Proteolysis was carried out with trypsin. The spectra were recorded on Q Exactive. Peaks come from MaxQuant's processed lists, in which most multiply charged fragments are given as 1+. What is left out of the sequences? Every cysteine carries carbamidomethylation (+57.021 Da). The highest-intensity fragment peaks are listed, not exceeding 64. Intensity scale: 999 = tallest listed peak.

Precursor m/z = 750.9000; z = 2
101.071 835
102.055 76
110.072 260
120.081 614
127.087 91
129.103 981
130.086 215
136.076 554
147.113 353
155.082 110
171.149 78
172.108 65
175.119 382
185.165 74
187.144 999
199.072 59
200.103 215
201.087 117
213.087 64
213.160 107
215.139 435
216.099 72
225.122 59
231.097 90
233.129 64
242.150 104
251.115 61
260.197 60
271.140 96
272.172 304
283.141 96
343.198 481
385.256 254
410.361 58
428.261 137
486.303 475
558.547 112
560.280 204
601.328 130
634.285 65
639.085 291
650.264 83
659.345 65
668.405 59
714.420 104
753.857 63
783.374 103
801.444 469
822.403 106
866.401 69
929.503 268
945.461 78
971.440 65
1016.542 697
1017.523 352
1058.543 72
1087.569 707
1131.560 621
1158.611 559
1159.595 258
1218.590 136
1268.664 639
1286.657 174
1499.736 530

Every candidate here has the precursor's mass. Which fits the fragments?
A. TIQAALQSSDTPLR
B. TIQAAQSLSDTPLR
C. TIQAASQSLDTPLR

C.

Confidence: very likely
Labelled peaks:
101.071: imm. Q
172.108: QA-CO internal
175.119: y1
187.144: a2
200.103: QA internal
215.139: b2
216.099: SQ internal
242.150: IQ internal
271.140: QAA internal
343.198: b3
385.256: y3
486.303: y4
601.328: y5
714.420: y6
801.444: y7
929.503: y8
1016.542: y9
1087.569: y10
1158.611: y11
1268.664: y12-H2O
1286.657: y12